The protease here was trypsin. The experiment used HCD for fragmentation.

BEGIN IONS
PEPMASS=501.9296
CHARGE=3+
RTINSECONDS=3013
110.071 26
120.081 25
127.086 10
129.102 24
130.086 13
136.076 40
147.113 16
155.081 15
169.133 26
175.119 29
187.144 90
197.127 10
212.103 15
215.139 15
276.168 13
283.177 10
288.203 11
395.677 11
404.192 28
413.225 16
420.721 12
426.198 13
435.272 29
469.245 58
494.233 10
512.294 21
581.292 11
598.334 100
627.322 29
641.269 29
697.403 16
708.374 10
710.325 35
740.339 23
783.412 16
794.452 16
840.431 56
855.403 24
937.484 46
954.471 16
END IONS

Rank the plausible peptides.
#1 WVHSAEPVYFLR, probability 99%

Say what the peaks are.
110.071 imm(H)
120.081 imm(F)
136.076 imm(Y)
175.119 y1
288.203 y2
404.192 b7 2+
435.272 y3
598.334 y4
697.403 y5
710.325 b6
794.452 y6

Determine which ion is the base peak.
m/z 598.334 is y4: the last 4 residues (YFLR), charge 1+.

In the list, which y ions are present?
y1, y2, y3, y4, y5 and y6.

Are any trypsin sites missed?
Missed cleavages: none.